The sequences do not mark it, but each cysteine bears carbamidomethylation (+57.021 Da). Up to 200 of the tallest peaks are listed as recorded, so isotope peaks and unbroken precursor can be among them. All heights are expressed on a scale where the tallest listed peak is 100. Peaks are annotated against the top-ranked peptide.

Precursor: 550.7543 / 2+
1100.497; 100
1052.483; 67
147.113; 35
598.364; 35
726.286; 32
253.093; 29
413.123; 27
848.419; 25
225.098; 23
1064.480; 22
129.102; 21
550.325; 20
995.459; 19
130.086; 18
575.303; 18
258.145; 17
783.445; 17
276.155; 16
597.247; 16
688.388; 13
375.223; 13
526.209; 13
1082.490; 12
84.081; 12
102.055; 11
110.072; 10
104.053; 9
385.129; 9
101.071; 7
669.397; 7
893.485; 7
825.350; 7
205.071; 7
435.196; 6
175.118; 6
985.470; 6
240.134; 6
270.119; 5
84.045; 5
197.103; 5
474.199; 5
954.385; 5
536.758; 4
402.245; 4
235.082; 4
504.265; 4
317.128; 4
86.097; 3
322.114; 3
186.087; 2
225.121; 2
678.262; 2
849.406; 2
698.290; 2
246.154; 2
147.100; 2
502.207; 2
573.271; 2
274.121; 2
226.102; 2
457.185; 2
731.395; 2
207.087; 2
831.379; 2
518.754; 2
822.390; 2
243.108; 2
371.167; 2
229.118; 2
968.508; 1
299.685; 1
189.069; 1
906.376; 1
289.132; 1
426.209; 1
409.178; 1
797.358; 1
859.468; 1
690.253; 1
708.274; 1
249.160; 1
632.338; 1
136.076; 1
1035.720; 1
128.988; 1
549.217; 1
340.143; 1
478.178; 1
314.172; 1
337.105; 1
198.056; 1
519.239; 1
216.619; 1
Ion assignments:
precursor	1100.497
y1	147.113
b6	726.286
b2	253.093
b3	413.123
y7	848.419
a2	225.098
y1-H2O	129.102
y1-NH3	130.086
y5	575.303
y2-H2O	258.145
y2	276.155
b5	597.247
y6	688.388
y3	375.223
b4	526.209
immonium K-NH3	84.081
immonium E	102.055
immonium H	110.072
a3	385.129
b7	825.350
y8	985.470
immonium E-H2O	84.045
internal CIAE	474.199
b2-H2O	235.082
y4	504.265
immonium L/I	86.097
a6	698.290
internal CI	274.121
a2 M+1	226.102
internal EV	229.118
a7	797.358
b6-H2O	708.274
internal IAE	314.172
Ranking: {"[+27.9949]-SHCIAEVEK": "85%", "other": "15%"}
Precursor mass error: -2.5 ppm
Measured neutral mass: 1099.494 Da
Residues whose order the peaks leave open: none

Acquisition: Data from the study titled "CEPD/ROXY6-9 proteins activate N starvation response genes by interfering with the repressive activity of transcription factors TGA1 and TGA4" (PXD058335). Taxonomy: Arabidopsis thaliana. The sample: strain: Col-0; material: root; treatment: biotin 150 µM, 1 h; extract: streptavidin pull-down of biotinylated proteins. The enzyme used for digestion was trypsin. Instrument for these spectra: Q Exactive HF. These are deconvoluted peaks, so an ion of higher charge, the precursor included, can appear at its 1+ m/z.